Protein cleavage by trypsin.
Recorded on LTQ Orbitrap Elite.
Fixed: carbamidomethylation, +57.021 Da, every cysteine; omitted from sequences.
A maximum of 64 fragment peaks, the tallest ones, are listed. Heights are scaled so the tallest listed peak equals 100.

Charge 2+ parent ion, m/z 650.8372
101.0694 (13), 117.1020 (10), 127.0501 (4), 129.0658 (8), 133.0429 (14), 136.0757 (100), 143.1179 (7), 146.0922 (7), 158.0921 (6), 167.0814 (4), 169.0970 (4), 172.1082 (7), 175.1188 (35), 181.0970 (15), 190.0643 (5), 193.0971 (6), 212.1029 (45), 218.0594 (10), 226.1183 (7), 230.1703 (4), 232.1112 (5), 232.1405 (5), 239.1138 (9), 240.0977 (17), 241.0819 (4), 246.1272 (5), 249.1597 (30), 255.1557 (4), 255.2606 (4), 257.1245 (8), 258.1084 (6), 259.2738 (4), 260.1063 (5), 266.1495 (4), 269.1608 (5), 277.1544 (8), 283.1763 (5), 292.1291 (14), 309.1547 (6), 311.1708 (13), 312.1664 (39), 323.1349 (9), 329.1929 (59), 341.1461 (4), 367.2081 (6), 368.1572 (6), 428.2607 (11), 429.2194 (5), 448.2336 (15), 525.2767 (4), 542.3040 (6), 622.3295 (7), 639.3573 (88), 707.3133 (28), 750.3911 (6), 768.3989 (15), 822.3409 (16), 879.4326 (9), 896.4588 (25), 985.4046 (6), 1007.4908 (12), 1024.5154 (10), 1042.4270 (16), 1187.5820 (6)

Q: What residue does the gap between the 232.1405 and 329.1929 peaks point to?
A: Observed difference: 97.0524. Matching residue: proline (P). Residue mass: 97.0528.

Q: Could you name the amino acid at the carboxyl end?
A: R, arginine.

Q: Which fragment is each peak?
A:
mz,ion
101.0694,imm. Q
136.0757,imm. Y
158.0921,y1-NH3
175.1188,y1
212.1029,int. PN
232.1405,y2
240.0977,int. QE-H2O
249.1597,a2
257.1245,int. QQ
258.1084,int. QE
277.1544,b2
292.1291,int. YQ
311.1708,int. PNV
312.1664,y3-NH3
323.1349,int. EPN-H2O
329.1929,y3
341.1461,int. EPN
428.2607,y4
525.2767,y5-NH3
542.3040,y5
622.3295,y6-NH3
639.3573,y6
750.3911,y7-H2O
768.3989,y7
879.4326,y8-NH3
896.4588,y8
1007.4908,y9-NH3
1024.5154,y9
1187.5820,y10

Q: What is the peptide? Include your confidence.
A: {"IYQQEPNVPGR": 0.99}

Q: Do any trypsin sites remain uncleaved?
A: None present.

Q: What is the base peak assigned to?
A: The peak at m/z 136.0757 is imm. Y: the immonium ion of tyrosine.

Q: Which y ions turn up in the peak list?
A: y1, y2, y3, y4, y5, y6, y7, y8, y9 and y10.